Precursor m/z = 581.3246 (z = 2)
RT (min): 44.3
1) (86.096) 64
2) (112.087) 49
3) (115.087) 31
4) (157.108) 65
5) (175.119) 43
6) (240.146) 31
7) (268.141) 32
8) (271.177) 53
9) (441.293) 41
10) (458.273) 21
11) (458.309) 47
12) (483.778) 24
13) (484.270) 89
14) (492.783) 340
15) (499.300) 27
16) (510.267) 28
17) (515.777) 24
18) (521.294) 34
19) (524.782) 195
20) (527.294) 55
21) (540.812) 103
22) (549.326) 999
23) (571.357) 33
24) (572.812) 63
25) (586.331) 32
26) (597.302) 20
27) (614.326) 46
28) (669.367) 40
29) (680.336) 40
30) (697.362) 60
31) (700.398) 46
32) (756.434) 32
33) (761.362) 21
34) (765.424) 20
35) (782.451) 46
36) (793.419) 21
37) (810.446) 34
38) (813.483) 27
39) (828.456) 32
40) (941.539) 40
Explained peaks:
ion	m/z
L/I immonium	86.096
R-NH3 immonium	112.087
b2-NH3	268.141
y2-NH3	271.177
a4	499.300
b4-NH3	510.267
b8++	515.777
b4	527.294
prec-CH4SO++	549.326
y5-CH4SO	571.357
prec-NH3++	572.812
a5	586.331
b5-NH3	597.302
b5	614.326
b6-CH4SO	697.362
y6-CH4SO	700.398
b6	761.362
b7-CH4SO	810.446
y7-CH4SO	813.483
y8-CH4SO	941.539
First choice: RQLESM[Oxidation]IRL
Reliability: highly likely
Mods: oxidation on M6
Molecular formula: C48H88N16O15S
Theoretical neutral mass: 1160.6336 Da
Mass error: +0.9 ppm
Matched intensity: 58%
Backbone bonds with an ion: 4 of 8
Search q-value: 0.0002
Source protein: DNA replication licensing factor MCM6 (MCM6, Q14566)
Residues: 619-627

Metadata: Source species: Homo sapiens. Sample conditions: run type: fraction series; strain: SK-N-MC expressing HLA-A*02:01; material: cells; health: Ewing sarcoma; treatment: interferon gamma; dose: 100 IU/mL; time: 24 h; extract: HLA class I peptides (bb7.2 immunoprecipitation); fraction: 3. The peptides were not produced by a protease digestion step. MS2 spectra: HCD, acquired on Orbitrap Fusion.